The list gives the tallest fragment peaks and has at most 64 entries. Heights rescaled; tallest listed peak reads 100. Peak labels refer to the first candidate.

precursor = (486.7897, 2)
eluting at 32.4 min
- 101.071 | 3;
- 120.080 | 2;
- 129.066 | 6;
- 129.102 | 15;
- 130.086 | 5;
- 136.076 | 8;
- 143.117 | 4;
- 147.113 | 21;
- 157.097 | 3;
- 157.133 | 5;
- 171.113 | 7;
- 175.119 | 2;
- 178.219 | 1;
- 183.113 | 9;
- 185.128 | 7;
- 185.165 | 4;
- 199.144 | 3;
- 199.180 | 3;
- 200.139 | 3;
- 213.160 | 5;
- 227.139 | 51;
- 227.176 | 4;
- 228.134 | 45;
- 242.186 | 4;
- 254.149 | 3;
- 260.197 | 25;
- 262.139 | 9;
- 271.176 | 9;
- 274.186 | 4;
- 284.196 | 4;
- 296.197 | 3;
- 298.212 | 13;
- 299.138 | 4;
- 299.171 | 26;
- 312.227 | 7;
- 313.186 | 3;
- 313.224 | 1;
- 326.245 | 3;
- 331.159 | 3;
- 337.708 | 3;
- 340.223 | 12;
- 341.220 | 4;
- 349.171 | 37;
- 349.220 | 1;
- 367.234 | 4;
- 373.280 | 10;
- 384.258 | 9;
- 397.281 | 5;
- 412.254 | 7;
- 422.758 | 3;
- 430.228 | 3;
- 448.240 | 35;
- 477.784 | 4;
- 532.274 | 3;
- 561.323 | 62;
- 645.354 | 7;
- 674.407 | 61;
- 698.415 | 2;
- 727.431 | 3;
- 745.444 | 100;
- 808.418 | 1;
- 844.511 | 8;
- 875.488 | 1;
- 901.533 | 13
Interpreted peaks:
- 101.071: a2+
- 129.066: b2+
- 129.102: y1-H2O+
- 130.086: y1-NH3+
- 143.117: VA-CO internal
- 147.113: y1+
- 157.097: GV internal
- 157.133: AI-CO internal
- 171.113: VA internal
- 185.128: AI internal
- 185.165: LV-CO internal
- 199.180: IL-CO internal
- 200.139: a3+
- 213.160: LV internal
- 227.176: IL internal
- 228.134: b3+
- 262.139: y2+
- 271.176: a4+
- 284.196: VAI internal
- 298.212: AIL internal
- 299.171: b4+
- 326.245: ILV internal
- 331.159: y3-H2O+
- 337.708: y6++
- 341.220: GVAI internal
- 349.171: y3+
- 384.258: a5+
- 397.281: VAIL internal
- 412.254: b5+
- 422.758: y8++
- 430.228: y4-H2O+
- 448.240: y4+
- 477.784: precursor-H2O++
- 561.323: y5+
- 674.407: y6+
- 727.431: y7-H2O+
- 745.444: y7+
- 844.511: y8+
- 901.533: y9+
Sequence: AGVAILVSDK 0.99
Calculated monoisotopic mass: 971.5651 Da
Intensity explained: 77%
Precursor neutral mass: 971.565 Da
Residues whose order the peaks leave open: none

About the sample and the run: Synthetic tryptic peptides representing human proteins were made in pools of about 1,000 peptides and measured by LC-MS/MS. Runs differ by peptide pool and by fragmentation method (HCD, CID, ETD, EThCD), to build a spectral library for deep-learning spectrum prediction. MS instrument: Orbitrap Fusion ETD | fragmentation: HCD. Source: synthetic peptides.